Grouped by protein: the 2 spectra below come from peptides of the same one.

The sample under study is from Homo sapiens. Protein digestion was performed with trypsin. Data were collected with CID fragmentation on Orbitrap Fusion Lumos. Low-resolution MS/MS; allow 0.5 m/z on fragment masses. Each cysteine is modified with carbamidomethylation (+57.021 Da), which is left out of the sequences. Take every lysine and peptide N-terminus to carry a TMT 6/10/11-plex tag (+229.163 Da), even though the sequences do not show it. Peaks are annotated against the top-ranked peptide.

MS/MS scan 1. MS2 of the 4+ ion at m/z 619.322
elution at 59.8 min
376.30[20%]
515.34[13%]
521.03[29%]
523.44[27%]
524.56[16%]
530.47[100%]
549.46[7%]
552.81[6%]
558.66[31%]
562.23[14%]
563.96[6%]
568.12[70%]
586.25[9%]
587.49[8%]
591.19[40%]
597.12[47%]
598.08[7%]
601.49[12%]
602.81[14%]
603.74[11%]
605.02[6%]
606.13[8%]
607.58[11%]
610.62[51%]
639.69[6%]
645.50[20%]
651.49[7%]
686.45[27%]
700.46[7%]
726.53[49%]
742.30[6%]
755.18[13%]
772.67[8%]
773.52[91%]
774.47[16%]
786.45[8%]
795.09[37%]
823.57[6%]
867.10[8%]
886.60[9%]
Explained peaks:
y1 +K: 376.30
y2 +F: 523.44
y3 +Y: 686.45
y4 +S: 773.52
y5 +L: 886.60
y10++: 755.18
y11++ +H: 823.57
y11+++: 549.46
y12++ +S: 867.10
y13+++ +S: 607.58
b8++: 563.96
b11++ +NPN: 726.53
b12++ +H: 795.09
b13+++ +L: 568.12
b14+++ +S: 597.12
a3 or b12+++: 530.47
y4 iso1: 774.47
Best candidate: TINPSSHCNPNHLSYFK, probability 99%

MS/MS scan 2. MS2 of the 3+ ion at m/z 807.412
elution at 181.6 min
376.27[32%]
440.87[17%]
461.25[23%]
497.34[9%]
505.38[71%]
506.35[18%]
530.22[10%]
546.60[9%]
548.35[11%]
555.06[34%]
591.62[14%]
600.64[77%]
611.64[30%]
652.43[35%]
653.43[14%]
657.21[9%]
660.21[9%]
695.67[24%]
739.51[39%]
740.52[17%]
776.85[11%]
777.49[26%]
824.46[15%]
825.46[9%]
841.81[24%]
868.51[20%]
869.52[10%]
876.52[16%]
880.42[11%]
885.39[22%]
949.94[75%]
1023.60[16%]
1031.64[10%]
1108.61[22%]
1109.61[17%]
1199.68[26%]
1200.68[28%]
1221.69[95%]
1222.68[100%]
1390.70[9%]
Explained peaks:
y1 +K: 376.27
y2 +E: 505.38
y3 +F: 652.43
y4 +S: 739.51
y5 +E: 868.51
y6 +Y: 1031.64
y8 +PA: 1199.68
y8++: 600.64
y9++ +L: 657.21
b5: 880.42
b5++: 440.87
b6++ +L: 497.34
b7 +D: 1108.61
b7++: 555.06
b8 +L: 1221.69
b8++: 611.64
b9++ +P: 660.21
b10++ +A: 695.67
b11++ +Y: 776.85
b12++ +E: 841.81
b13++ +S: 885.39
y2 iso1: 506.35
y3 iso1: 653.43
y4 iso1: 740.52
y5 iso1: 869.52
b7 iso1: 1109.61
Best candidate: TCFNQLDLPAYESFEK, probability 99%

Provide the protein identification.
E3 ubiquitin-protein ligase HUWE1 (HUWE1, Q7Z6Z7).